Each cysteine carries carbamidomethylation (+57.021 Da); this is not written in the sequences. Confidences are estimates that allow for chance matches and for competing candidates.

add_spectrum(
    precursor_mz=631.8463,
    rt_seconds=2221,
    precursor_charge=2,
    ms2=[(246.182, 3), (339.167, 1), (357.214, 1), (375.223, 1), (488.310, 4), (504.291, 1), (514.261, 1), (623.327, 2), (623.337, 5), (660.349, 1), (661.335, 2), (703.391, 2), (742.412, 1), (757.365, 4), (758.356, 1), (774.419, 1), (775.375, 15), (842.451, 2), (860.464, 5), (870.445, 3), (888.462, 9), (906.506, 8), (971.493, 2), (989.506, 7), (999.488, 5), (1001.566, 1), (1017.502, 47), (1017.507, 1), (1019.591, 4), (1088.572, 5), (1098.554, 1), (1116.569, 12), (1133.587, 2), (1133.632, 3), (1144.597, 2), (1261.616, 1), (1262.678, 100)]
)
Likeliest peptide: ENIFRDIEVK, probability 0.99
Modified residues: none
Formula: C56H91N15O18
Calculated mass: 1261.6667 Da
Explained intensity: 91%
Bonds covered: 8 of 9
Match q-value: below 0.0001
Order taken from the database: F4-R5
Fragment matches:
* 246.182 = y2 +VK
* 375.223 = y3 +E
* 488.310 = y4 +I
* 906.506 = y7 +FRD
* 1019.591 = y8 +I
* 1133.632 = y9 +N
* 660.349 = b5
* 775.375 = b6 +D
* 888.462 = b7 +I
* 1017.502 = b8 +E
* 1116.569 = b9 +V
* 357.214 = y3-H2O
* 742.412 = y6-NH3
* 339.167 = b3-H2O
* 757.365 = b6-H2O
* 758.356 = b6-NH3
* 870.445 = b7-H2O
* 999.488 = b8-H2O
* 1098.554 = b9-H2O
* 860.464 = a7
* 989.506 = a8
* 1088.572 = a9
* 623.327 = parent-NH3++
* 1262.678 = parent
* 514.261 = internal RDIE

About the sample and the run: Source species: Chryseobacterium nematophagum. Cleavage enzyme: trypsin. Run on timsTOF HT.